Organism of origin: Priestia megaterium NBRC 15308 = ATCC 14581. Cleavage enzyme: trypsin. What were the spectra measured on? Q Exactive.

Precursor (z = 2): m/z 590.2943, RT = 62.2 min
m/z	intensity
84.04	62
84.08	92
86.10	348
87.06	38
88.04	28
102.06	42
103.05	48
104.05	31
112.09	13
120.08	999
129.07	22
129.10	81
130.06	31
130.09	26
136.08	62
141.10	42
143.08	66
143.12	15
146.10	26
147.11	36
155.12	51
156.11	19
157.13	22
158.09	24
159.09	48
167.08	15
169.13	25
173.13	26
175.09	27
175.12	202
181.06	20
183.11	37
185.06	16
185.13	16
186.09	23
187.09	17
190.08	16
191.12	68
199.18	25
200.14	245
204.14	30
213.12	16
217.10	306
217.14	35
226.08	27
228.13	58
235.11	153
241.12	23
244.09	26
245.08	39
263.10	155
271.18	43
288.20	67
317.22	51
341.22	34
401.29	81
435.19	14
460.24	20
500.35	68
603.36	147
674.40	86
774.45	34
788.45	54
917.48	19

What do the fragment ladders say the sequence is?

With m/z 590.2943 and charge 2+, the precursor has a neutral mass of 1178.574 Da.

y ladder (C-terminus first), start = water + proton (19.018):
y1 175.12: +156.10 = R
y2 288.20: +113.08 = L/I
y3 401.29: +113.09 = L/I
y4 500.35: +99.06 = V
y5 603.36: +103.01 = C
y6 674.40: +71.04 = A
y7 788.45: +114.05 = N
y8 917.48: +129.03 = E
Last y ion to whole peptide (MH+): 262.10 = a gap that may be D + F (this step gives no order)

Result: [gap 262.10]ENACVLLR, incomplete where a mass is shown. Each L may be isoleucine.

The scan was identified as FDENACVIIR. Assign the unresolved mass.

262.10: FD, 262.095 by calculation
Calculated mass 1178.575 Da; observed 1178.574 Da.

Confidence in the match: secure
Peak annotations: immonium F (120.08); immonium L/I (86.10); y1 (175.12); b2 (263.10); a2 (235.11); y5 (603.36); y6 (674.40); y3 (401.29); y4 (500.35); y2 (288.20); immonium E-H2O (84.04); y7 (788.45); y2-NH3 (271.18); immonium E (102.06); internal DE (245.08); immonium N (87.06); immonium D (88.04); internal EN-H2O (226.08); internal EN (244.09); y1-NH3 (158.09); internal NA (186.09); y8 (917.48); immonium R-NH3 (112.09)